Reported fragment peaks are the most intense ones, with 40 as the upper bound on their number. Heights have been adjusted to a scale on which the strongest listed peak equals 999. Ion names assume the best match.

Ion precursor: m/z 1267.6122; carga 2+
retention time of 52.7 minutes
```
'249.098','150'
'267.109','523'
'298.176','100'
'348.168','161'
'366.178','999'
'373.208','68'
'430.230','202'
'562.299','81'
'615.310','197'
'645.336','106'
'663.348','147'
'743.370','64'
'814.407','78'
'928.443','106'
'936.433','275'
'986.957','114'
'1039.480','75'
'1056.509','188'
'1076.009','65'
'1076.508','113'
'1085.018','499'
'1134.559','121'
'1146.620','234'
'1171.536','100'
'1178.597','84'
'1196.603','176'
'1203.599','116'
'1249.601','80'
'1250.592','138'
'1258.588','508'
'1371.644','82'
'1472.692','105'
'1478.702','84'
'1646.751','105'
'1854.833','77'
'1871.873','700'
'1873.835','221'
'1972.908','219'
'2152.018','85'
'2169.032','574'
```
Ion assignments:
- y3 +PEK, 373.208
- y4 +G, 430.230
- y6 +GQ, 615.310
- y7 +Q, 743.370
- y8 +A, 814.407
- y9 +N, 928.443
- y10 +Q, 1056.509
- y11 +D, 1171.536
- y13 +LS, 1371.644
- y14 +T, 1472.692
- y15 +C(+71.04), 1646.751
- y17 +PQ, 1871.873
- y17(2+), 936.433
- y18 +T, 1972.908
- y18(2+), 986.957
- y20 +PV, 2169.032
- y20(2+), 1085.018
- y21(2+) +V, 1134.559
- b2 +EH, 267.109
- b3 +V, 366.178
- b5 +PV, 562.299
- b6 +T, 663.348
- b13, 1478.702
- y10-NH3, 1039.480
- y17-NH3, 1854.833
- y20-NH3, 2152.018
- y20-H2O(2+), 1076.009
- y20-NH3(2+), 1076.508
- b2-H2O, 249.098
- b3-H2O, 348.168
- b6-H2O, 645.336
- internal-PVT, 298.176
First choice: EHVPVTPQC(+71.04)TLSDQNAQGQGPEK [probable]
Mods: propionamide on C9
Monoisotopic mass: 2533.1867 Da
Bond coverage: 15 of 22
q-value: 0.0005
Neutral mass: 2533.210 Da

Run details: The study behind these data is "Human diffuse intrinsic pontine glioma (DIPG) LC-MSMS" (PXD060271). Organism of origin: Homo sapiens. Recorded for this sample: material: cells; extract: anti-Flag immunoprecipitation. The proteins were cleaved with trypsin. Run on Q Exactive HF, fragmented with HCD.